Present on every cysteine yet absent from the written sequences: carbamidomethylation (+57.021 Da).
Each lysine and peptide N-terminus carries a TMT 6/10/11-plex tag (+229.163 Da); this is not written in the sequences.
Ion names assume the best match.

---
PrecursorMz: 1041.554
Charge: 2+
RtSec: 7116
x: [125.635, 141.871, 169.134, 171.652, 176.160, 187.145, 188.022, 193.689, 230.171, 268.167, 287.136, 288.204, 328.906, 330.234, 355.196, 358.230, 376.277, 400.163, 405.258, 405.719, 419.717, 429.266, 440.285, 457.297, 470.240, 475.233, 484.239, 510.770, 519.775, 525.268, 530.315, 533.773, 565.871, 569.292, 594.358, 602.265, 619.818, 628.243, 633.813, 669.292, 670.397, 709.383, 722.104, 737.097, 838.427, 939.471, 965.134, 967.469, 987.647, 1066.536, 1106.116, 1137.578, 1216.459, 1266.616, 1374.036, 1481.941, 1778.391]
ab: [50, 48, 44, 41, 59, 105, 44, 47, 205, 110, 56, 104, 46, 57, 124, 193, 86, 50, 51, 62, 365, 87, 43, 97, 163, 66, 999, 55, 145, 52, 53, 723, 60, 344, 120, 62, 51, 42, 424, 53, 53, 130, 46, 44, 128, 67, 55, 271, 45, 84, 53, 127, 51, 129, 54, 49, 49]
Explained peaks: 230.17 (cleaved tag) | 287.14 (y3-H2O) | 330.23 (a1) | 358.23 (b1) | 457.30 (b2) | 569.29 (b8^2) | 594.36 (b3) | 633.81 (b9^2) | 709.38 (b4) | 838.43 (b5) | 939.47 (a6) | 967.47 (b6) | 1066.54 (b7) | 1137.58 (b8) | 1266.62 (b9)
Possible identities:
1) QVHDEEVAELLATLQAS 0.99
Modified residues: only the fixed ones | Chemical formula: C87[13C]4H149N22[15N]O32 | Share of listed intensity explained: 35% | Backbone bonds with an ion: 9 of 16 | Protein: Alpha-internexin (Ina, P46660) | Location: 229-245 | Observed mass: 2081.093 Da | Termini: one end was not made by the enzyme | Order not shown by the fragments: L10-S17

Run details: The sample under study is from Mus musculus. Peptides were produced with trypsin as the protease. The data come from Orbitrap Fusion Lumos.